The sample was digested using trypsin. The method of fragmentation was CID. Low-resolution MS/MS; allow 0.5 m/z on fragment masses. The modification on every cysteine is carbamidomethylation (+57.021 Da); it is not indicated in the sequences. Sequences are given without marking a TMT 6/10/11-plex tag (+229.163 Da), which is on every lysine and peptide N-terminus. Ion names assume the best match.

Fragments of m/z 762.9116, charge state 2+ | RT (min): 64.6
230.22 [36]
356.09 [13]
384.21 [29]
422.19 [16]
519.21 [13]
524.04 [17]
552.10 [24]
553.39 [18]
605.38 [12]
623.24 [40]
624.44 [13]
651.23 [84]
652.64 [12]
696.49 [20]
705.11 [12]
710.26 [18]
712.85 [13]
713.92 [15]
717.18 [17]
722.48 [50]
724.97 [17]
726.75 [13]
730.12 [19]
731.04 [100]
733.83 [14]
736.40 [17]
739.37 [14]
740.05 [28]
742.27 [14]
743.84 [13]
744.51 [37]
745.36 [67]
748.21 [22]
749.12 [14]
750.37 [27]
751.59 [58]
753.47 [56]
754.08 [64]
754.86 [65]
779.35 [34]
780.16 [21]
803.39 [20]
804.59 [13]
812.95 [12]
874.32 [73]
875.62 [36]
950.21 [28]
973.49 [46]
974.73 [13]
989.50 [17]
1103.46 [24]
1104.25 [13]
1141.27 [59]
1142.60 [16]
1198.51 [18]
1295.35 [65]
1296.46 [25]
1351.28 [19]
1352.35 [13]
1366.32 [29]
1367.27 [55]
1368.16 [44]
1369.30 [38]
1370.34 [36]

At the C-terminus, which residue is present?
That is arginine (R).

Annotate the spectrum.
y3 422.19, y7 803.39, y8 874.32, y9 973.49, y11 1141.27, y12 1198.51, b2 384.21, b4 552.10, b5 651.23, b6 722.48, b7 779.35, b9 989.50, b10 1103.46, y4-NH3 519.21, a2 356.09, precursor-H2O++ 754.08, precursor-NH3++ 754.86, b7 M+1 780.16

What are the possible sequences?
PGPAVAGPLNSCR (0.99)

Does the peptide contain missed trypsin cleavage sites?
Zero missed sites.

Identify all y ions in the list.
y3, y7, y8, y9, y11 and y12.

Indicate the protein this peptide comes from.
F-box only protein 41 (Fbxo41, Q6NS60, Mus musculus), residues 505 to 517.

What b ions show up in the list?
b2, b4, b5, b6, b7, b9 and b10.